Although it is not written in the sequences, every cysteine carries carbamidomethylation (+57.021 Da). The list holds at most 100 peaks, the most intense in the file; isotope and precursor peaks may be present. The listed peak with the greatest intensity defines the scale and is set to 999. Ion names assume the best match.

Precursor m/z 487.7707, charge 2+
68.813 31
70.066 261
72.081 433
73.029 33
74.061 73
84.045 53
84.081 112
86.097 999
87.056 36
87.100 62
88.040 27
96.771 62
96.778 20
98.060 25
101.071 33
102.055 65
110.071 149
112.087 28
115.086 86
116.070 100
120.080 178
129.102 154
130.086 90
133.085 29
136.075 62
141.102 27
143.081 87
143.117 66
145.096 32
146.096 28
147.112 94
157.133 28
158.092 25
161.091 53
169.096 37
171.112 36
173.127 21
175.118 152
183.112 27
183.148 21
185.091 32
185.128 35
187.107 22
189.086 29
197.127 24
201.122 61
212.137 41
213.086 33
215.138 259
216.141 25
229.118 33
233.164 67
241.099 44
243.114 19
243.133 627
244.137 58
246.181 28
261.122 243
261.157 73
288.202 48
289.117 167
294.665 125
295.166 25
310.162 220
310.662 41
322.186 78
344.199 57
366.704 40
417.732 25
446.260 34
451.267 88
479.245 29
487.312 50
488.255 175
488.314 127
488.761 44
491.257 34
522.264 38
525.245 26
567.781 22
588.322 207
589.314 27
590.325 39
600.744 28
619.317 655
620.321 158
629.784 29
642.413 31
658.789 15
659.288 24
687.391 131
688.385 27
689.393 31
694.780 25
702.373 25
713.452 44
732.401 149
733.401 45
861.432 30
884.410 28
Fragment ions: 175.118 y1 +R, 322.186 y2 +F, 522.264 y4 +AE, 619.317 y5 +P, 310.162 y5++, 732.401 y6 +I, 366.704 y6++, 243.133 b2 +LE, 158.092 y1-NH3, 215.138 a2, 141.102 PA-CO internal, 169.096 PA internal, 70.066 immonium P, 84.045 immonium E-H2O, 86.097 immonium L/I, 102.055 immonium E, 112.087 immonium R-NH3, 120.080 immonium F, 87.100 immonium L/I iso1, 216.141 a2 iso1, 244.137 b2 iso1, 310.662 y5++ iso1, 620.321 y5 iso1, 733.401 y6 iso1
Proposed sequence: LEIPAEFR, probability 98%
Chemical formula: C45H71N11O13 | Matched intensity: 48% | Bonds covered: 5 of 7 | Measured neutral mass: 973.527 Da | Order taken from the database: L1-E2, A5-E6

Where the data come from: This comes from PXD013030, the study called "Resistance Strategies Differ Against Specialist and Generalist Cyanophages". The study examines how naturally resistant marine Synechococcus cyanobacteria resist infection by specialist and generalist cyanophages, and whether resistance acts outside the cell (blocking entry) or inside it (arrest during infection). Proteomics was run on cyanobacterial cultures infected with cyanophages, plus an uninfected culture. Sample details: organism: Synechococcus; treatment: cyanophage infection. Peptides were generated by digestion with trypsin. Setup: Q Exactive, HCD.